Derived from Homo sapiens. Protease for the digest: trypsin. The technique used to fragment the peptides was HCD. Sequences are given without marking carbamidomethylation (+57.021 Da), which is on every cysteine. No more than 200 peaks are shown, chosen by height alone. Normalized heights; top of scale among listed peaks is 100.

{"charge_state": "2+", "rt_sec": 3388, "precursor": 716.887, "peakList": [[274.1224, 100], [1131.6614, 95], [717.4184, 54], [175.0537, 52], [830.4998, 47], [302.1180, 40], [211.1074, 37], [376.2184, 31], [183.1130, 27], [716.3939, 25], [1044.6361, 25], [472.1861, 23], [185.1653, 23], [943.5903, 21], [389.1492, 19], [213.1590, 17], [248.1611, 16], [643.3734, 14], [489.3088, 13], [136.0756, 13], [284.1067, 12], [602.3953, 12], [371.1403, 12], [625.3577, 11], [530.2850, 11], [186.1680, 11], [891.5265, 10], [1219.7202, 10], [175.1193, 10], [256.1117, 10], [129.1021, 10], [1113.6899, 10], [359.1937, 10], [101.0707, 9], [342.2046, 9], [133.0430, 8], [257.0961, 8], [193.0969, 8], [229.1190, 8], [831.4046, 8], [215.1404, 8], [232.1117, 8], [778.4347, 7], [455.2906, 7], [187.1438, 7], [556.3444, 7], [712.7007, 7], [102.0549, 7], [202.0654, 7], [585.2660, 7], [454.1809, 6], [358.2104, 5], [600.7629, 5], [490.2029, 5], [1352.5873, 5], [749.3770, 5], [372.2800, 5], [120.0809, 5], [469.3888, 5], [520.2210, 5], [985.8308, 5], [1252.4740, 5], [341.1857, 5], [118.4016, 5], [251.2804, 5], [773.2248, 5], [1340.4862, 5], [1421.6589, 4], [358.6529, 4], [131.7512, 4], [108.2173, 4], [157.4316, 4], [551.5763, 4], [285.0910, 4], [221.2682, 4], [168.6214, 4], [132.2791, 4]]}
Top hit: (+42.01)-CVSTLLDLIQTK
Conf.: confident
Modifications: acetylation on the N-terminus
Elemental formula: C62H109N15O21S
Theoretical neutral mass: 1431.7643 Da
Cleavages seen: 8 of 11
Precursor neutral mass: 1431.759 Da
Residues whose order the peaks leave open: C1-V2, L6-D7, T11-K12
Ions assigned:
* 101.0707 = imm Q
* 129.1021 = y1-H2O
* 133.0430 = imm C(cam)
* 175.0537 = a1
* 187.1438 = int TL-CO
* 215.1404 = int TL
* 229.1190 = int LD
* 248.1611 = y2
* 274.1224 = a2
* 284.1067 = b2-H2O
* 302.1180 = b2
* 342.2046 = int LLD
* 358.2104 = y3-H2O
* 359.1937 = y3-NH3
* 371.1403 = b3-H2O
* 376.2184 = y3
* 389.1492 = b3
* 455.2906 = int LLDL
* 472.1861 = b4-H2O
* 489.3088 = y4
* 490.2029 = b4
* 585.2660 = b5-H2O
* 602.3953 = y5
* 830.4998 = y7
* 831.4046 = b7
* 943.5903 = y8
* 1044.6361 = y9
* 1131.6614 = y10